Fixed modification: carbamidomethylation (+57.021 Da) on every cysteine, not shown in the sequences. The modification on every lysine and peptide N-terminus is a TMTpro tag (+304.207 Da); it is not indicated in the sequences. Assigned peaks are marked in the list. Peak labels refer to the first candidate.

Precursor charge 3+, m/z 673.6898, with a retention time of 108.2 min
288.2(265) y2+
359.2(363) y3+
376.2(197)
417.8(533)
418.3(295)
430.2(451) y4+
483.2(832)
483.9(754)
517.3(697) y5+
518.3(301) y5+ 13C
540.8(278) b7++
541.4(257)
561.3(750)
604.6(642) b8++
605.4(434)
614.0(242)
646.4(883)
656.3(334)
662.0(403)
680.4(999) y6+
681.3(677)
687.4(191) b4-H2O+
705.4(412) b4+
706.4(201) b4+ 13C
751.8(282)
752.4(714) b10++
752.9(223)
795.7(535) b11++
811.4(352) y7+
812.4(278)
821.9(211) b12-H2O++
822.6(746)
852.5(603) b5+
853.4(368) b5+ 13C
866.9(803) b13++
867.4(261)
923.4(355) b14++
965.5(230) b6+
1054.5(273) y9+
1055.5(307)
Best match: DALTFLDQMYSAALR, 0.99
PTMs: only the fixed ones
Elemental formula: C84[13C]7H144N20[15N]2O27S
Calculated monoisotopic mass: 2018.0468 Da
Explained intensity: 52%
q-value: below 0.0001
Measured neutral mass: 2018.048 Da

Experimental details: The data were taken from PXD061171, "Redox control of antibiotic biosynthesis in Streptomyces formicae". The sample was prepared from Streptomyces formicae. Recorded for this sample: material: whole-cell biomass; medium: SFM agar; time: 5 days growth. Enzymatic digestion was performed using trypsin. Precursors were fragmented using CID; instrument: Orbitrap Eclipse. Low-resolution MS/MS; allow 0.5 m/z on fragment masses.